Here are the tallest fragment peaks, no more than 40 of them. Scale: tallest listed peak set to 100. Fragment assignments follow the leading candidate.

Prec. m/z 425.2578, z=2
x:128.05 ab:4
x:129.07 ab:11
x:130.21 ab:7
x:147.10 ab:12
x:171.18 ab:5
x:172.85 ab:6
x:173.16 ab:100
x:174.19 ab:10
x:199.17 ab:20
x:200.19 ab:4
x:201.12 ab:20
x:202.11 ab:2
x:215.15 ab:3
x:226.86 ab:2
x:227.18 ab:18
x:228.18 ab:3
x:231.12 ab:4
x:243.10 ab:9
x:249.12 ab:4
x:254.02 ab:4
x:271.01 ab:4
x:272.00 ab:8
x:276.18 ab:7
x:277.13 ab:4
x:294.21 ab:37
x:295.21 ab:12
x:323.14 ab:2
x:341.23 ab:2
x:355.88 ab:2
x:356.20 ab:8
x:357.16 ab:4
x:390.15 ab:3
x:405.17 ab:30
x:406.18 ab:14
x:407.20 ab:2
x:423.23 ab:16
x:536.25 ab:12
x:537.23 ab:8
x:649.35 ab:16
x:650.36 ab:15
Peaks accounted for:
m/z 173.16: a(2)
m/z 294.21: y(2)
m/z 405.17: y(3)-H2O
m/z 201.12: b(2)
m/z 649.35: y(5)
m/z 423.23: y(3)
m/z 536.25: y(4)
m/z 147.10: y(1)
m/z 129.07: y(1)-H2O
m/z 276.18: y(2)-H2O
Ranking: {"SLLIEFK": "99%"}
Modified residues: none
Molecular formula: C41H68N8O11
Calculated monoisotopic mass: 848.5008 Da
Precursor mass error: +0.3 ppm
Explained intensity: 57%
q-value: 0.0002
Species: Trichodesmium erythraeum
Order taken from the database: S1-L2

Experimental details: Derived from Trichodesmium erythraeum IMS101. Protease used: trypsin. The instrument in this experiment was Orbitrap Fusion. Low-resolution MS/MS; allow 0.5 m/z on fragment masses.